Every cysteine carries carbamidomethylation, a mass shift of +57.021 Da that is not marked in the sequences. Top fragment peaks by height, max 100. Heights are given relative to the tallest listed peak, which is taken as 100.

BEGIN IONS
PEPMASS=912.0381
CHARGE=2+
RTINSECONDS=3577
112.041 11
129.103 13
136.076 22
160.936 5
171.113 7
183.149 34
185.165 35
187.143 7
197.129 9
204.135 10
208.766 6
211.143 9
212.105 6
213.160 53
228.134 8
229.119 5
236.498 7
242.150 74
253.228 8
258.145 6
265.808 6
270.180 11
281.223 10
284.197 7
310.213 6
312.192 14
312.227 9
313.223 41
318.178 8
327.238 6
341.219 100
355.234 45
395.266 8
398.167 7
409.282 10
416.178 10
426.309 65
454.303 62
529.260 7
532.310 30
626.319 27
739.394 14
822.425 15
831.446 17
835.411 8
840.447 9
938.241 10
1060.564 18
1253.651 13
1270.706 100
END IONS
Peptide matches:
- LVAGLVPITQGEITLNGK	firm, 99%
Modifications: none
Bond coverage: 9 of 17
Precursor neutral mass: 1822.062 Da
Residues whose order the peaks leave open: L1-V2, P7-I8, T9-I13, T14-L15, G17-K18
What each peak is: {"y2": 204.135, "y3": 318.178, "y5": 532.310, "y10": 1060.564, "y12": 1270.706, "b2": 213.160, "b3": 284.197, "b4": 341.219, "b5": 454.303, "y1-H2O": 129.103, "a2": 185.165, "a4": 313.223, "a5": 426.309, "internal VA": 171.113, "internal PI-CO": 183.149, "internal VP": 197.129, "internal PI": 211.143, "internal LN": 228.134, "internal AGL": 242.150, "internal GLV": 270.180, "internal LVP": 310.213, "internal PIT": 312.192, "internal TQGE": 416.178, "internal PITQGE": 626.319}

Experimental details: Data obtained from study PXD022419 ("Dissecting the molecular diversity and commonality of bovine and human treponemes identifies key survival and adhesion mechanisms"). Recorded for this sample: organism: Treponema pedis; material: cell pellet. Protease used: trypsin. MS used: Q Exactive.